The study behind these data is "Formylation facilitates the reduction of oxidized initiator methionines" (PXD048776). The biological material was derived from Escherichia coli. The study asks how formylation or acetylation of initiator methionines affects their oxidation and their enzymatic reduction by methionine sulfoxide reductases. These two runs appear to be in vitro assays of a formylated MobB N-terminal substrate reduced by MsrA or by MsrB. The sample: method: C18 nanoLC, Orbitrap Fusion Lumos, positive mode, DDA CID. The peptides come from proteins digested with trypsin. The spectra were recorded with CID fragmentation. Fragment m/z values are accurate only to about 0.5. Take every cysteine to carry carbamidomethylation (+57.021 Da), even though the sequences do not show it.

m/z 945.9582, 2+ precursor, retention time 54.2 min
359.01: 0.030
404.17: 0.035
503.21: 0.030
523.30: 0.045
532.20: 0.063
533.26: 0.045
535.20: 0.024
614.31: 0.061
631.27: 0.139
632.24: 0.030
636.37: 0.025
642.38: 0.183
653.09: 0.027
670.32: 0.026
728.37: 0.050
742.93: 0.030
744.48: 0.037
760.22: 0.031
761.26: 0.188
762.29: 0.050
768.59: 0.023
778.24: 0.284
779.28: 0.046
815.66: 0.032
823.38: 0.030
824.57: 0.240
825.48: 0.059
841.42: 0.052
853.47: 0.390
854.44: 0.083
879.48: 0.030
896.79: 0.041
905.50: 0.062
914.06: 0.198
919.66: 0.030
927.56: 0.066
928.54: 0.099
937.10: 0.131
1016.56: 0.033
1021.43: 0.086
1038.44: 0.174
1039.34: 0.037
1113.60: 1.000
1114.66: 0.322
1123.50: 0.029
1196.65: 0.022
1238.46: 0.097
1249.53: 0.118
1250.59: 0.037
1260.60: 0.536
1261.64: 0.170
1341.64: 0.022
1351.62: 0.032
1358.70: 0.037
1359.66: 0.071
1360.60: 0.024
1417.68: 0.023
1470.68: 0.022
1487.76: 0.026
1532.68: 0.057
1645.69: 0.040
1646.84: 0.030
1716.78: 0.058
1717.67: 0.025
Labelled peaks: y_3 +QEK at 404.17, y_6 +DIE at 761.26, y_9 +NM(ox)T at 1123.50, y_10 +D at 1238.46, y_11 +I at 1351.62, b_7 at 768.59, b_12 at 1358.70, b_13 +E at 1487.76, b_5-NH3 at 523.30, b_6-NH3 at 636.37, b_10-NH3 at 1113.60, b_12-NH3 at 1341.64, b_13-NH3 at 1470.68, a_15 at 1716.78, p-H2O^2+ at 937.10, y_6 isotope at 762.29, b_10-NH3 isotope at 1114.66
Proposed peptide: QIINAIDNM(ox)TDIEQEK (0.90)
Calculated mass: 1889.9041 Da; Precursor error: -1.2 ppm; Explained intensity: 35%; Source protein: Uncharacterized protein YfeD (yfeD, P27238); Measured neutral mass: 1889.902 Da; Stretches of unproven order: Q1-A5, N8-T10, D11-I12, Q14-K16